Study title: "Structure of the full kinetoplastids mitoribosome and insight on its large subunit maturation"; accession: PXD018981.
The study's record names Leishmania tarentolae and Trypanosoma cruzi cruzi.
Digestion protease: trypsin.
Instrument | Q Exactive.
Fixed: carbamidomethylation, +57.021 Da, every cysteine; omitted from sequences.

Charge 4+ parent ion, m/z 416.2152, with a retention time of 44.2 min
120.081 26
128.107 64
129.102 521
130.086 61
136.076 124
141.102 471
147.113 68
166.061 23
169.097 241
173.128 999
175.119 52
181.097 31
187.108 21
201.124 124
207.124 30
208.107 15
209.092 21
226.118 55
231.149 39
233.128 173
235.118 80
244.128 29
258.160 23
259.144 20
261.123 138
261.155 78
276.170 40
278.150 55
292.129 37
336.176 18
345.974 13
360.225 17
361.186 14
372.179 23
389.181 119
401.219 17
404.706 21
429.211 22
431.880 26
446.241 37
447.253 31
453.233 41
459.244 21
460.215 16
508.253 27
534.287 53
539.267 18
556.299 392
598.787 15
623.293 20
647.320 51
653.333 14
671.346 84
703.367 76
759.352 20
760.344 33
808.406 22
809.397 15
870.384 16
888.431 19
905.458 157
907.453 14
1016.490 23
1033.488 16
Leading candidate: SLPAPYQPHHSSVNK (99%)
Bonds covered: 11 of 14 | From protein: Uncharacterized protein (LtaPh_3007200, A0A640KLP6) | Location: 47-61 | Taxon: Leishmania tarentolae
Assignments: 147.113 (y1), 261.155 (y2), 360.225 (y3), 447.253 (y4), 534.287 (y5), 671.346 (y6), 336.176 (y6^2), 808.406 (y7), 404.706 (y7^2), 905.458 (y8), 453.233 (y8^2), 598.787 (y10^2), 647.320 (y11^2), 431.880 (y11^3), 201.124 (b2), 129.102 (y1-H2O), 130.086 (y1-NH3), 244.128 (y2-NH3), 653.333 (y6-H2O), 888.431 (y8-NH3), 1016.490 (y9-NH3), 508.253 (y9-H2O^2), 173.128 (a2), 141.102 (PA-CO internal), 169.097 (PA internal), 187.108 (SV internal), 207.124 (PH-CO internal), 226.118 (QP internal), 233.128 (PY-CO internal), 235.118 (PH internal), 261.123 (PY internal), 292.129 (YQ internal), 372.179 (PHH internal), 389.181 (PYQ internal), 429.211 (PAPY internal), 460.215 (APYQ internal), 623.293 (PYQPH internal), 136.076 (immonium Y)